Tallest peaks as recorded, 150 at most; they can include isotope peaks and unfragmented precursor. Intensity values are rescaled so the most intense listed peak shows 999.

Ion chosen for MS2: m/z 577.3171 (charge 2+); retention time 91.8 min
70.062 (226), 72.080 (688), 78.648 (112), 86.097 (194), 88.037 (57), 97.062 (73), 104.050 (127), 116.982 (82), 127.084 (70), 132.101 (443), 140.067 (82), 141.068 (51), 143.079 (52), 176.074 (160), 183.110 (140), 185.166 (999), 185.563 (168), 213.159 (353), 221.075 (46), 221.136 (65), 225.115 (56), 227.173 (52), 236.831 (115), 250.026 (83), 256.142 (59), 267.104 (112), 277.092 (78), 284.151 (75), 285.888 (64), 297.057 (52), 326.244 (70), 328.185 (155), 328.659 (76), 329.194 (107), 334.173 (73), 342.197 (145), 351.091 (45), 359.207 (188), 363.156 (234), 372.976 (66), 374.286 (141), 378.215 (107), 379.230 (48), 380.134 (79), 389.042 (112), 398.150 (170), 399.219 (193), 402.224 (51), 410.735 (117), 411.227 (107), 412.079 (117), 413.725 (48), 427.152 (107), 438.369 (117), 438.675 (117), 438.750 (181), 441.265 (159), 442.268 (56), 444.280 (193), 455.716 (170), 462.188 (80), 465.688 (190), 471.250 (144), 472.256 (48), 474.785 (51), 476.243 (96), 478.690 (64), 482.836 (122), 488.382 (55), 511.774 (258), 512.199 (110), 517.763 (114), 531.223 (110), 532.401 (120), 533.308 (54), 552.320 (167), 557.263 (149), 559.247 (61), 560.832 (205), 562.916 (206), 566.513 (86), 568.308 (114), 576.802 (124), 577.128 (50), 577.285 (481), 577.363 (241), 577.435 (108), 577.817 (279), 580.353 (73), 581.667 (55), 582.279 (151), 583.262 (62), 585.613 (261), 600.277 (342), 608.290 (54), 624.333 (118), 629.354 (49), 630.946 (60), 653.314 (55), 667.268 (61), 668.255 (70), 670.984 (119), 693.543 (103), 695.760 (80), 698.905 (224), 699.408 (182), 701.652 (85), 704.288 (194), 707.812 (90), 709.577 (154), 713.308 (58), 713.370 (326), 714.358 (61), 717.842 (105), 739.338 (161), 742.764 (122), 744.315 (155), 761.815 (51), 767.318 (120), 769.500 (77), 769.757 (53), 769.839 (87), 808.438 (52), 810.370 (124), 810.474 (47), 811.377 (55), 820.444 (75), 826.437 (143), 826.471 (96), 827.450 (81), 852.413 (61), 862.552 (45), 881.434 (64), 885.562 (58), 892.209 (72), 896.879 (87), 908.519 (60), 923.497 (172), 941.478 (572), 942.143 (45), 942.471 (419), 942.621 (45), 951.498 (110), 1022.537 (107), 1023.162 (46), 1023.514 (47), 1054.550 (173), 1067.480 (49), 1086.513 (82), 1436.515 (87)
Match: VLDLIEHMAL
Confidence: 99%
Modified residues: none; Theoretical neutral mass: 1152.6213 Da; Mass error: -1.4 ppm; Intensity explained: 34%; Backbone bonds with an ion: 8 of 9; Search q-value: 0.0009; Source protein: Glyceraldehyde-3-phosphate dehydrogenase (L484_023933, W9R0D7); Cleavage: one end was not made by the enzyme; Order not fixed by the main ion series: E6-H7
Assignments: 185.166 a2, 72.080 Imm-V, 941.478 y8, 132.101 y1, 213.159 b2, 600.277 y5, 713.370 y6, 511.774 b9^2, 86.097 Imm-L/I, 1054.550 y9, 923.497 a8, 398.150 int(EHM), 441.265 b4, 328.185 b3, 582.279 y5-18, 471.250 y8^2, 826.437 y7, 104.050 Imm-M, 410.735 b7^2, 568.308 parent-18^2, 951.498 b8, 1022.537 b9, 476.243 b8^2, 380.134 int(EHM-18), 820.444 b7, 334.173 y3, 88.037 Imm-D, 442.268 b4+i, 808.438 y7-18, 413.725 y7^2

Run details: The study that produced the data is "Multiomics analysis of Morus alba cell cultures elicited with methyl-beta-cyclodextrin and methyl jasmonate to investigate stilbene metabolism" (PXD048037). Species: Morus alba. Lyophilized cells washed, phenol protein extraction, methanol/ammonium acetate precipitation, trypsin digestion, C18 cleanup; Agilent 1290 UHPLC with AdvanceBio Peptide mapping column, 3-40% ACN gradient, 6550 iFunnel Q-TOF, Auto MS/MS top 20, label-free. Recorded for this sample: material: suspension culture cells; extract: total protein, phenol extraction, tryptic digest. Peptides were generated by digestion with trypsin. The fragmentation method was CID, and the measurements were made on 6550 iFunnel Q-TOF LC/MS.